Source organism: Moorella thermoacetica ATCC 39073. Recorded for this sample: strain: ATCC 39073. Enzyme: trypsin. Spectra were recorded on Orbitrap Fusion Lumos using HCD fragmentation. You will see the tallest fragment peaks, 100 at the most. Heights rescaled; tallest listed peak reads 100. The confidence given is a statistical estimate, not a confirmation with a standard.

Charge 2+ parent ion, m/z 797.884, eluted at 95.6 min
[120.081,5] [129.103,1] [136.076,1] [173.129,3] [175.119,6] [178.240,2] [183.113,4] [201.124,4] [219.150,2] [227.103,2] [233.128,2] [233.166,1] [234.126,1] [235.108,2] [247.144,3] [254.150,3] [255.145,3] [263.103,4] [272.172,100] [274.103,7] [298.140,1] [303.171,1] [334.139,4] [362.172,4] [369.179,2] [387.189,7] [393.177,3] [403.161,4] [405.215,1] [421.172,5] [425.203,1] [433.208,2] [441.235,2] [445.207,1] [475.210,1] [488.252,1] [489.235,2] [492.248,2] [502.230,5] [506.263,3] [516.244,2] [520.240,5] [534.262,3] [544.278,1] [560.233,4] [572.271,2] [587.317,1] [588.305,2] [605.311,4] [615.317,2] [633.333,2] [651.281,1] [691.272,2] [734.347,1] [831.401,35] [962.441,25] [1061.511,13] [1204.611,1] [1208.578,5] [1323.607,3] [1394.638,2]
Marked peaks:
| m/z | ion |
|---|---|
| 175.119 | y1 +R |
| 272.172 | y2 +P |
| 605.311 | y5 +AFD |
| 734.347 | y6 +E |
| 831.401 | y7 +P |
| 962.441 | y8 +M |
| 1394.638 | y12 |
| 201.124 | b2 +LS |
| 387.189 | b4 +AD |
| 534.262 | b5 +F |
| 633.333 | b6 +V |
| 1061.511 | b10 |
| 1208.578 | b11 +F |
| 1323.607 | b12 +D |
| 255.145 | y2-NH3 |
| 183.113 | b2-H2O |
| 254.150 | b3-H2O |
| 369.179 | b4-H2O |
| 516.244 | b5-H2O |
| 615.317 | b6-H2O |
| 173.129 | a2 |
| 506.263 | a5 |
| 219.150 | int(FV-CO) |
| 227.103 | int(PE) |
| 235.108 | int(DF-CO) |
| 247.144 | int(FV) |
| 263.103 | int(DF) |
| 274.103 | int(SAD) |
| 298.140 | int(PEA) |
| 334.139 | int(ADF) |
| 362.172 | int(DFV) |
| 421.172 | int(SADF) |
| 433.208 | int(ADFV) |
| 445.207 | int(PEAF) |
| 560.233 | int(PEAFD) |
| 120.081 | imm F |
ID: LSADFVMPEAFDPR (99%)
PTMs: none | Monoisotopic mass: 1593.7497 Da | Matched intensity: 85% | Bonds covered: 11 of 13 | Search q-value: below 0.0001 | Neutral mass: 1593.753 Da